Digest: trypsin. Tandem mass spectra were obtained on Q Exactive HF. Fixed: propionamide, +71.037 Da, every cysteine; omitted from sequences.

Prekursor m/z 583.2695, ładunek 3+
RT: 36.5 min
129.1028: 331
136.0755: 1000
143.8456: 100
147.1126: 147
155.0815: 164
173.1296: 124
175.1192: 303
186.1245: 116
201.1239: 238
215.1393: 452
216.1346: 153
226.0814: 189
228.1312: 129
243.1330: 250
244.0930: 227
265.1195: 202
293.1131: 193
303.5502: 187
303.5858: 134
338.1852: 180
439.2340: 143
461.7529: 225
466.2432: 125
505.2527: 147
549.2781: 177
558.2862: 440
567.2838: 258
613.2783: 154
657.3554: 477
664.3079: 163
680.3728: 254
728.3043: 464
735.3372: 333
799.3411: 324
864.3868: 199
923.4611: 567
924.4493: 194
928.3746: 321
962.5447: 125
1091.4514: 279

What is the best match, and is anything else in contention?
SKENVVYEADM(ox)QYR (high, 99%)

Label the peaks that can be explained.
imm. Y = 136.0755, y1+ = 175.1192, b2+ = 216.1346, int(EN-H2O) = 226.0814, int(EN) = 244.0930, int(YE-CO) = 265.1195, int(YE) = 293.1131, y2+ = 338.1852, y3+ = 466.2432, y4-CH4SO+ = 549.2781, b5+ = 558.2862, y4+ = 613.2783, b6+ = 657.3554, y5-CH4SO+ = 664.3079, y5+ = 728.3043, y6+ = 799.3411, y7-CH4SO+ = 864.3868, y7+ = 928.3746, y8+ = 1091.4514